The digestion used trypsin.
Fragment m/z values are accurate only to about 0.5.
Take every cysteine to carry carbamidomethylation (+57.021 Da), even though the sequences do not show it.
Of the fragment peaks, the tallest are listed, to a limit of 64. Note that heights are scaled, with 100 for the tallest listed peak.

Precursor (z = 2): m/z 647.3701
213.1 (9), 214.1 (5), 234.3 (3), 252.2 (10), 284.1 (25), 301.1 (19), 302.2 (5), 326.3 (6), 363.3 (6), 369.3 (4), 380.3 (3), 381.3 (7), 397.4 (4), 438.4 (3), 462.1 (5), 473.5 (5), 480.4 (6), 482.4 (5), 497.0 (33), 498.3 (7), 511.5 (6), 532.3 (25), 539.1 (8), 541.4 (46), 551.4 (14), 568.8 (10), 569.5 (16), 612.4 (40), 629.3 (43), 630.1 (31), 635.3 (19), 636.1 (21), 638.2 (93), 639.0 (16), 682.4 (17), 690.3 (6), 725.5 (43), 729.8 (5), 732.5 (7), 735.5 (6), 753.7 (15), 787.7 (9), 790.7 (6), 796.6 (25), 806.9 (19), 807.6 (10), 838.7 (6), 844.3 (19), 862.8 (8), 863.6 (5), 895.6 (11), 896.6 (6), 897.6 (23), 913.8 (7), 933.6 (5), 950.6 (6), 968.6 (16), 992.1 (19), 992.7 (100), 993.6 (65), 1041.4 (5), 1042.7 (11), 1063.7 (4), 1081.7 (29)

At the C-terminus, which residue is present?
Lysine, symbol K.

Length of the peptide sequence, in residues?
The peptide is 12 residues long.

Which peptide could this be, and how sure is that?
IVIATALACEPK(+8.01)
Est. probability: 0.99

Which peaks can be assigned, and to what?
* 252.2 = y2
* 381.3 = y3
* 541.4 = y4
* 612.4 = y5
* 725.5 = y6
* 796.6 = y7
* 897.6 = y8
* 968.6 = y9
* 1081.7 = y10
* 326.3 = b3
* 397.4 = b4
* 569.5 = b6
* 682.4 = b7
* 753.7 = b8
* 913.8 = b9
* 1042.7 = b10
* 234.3 = y2-H2O
* 950.6 = y9-H2O
* 1063.7 = y10-H2O
* 480.4 = b5-H2O
* 551.4 = b6-H2O
* 735.5 = b8-H2O
* 895.6 = b9-H2O
* 638.2 = p-H2O++
* 896.6 = b9-H2O isotope

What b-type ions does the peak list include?
b3, b4, b6, b7, b8, b9 and b10.

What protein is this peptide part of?
Oligopeptide transport ATP-binding protein (oppD, A0A0H3K7U1), residues 165 to 176.

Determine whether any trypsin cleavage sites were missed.
No.

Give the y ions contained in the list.
y2, y3, y4, y5, y6, y7, y8, y9 and y10.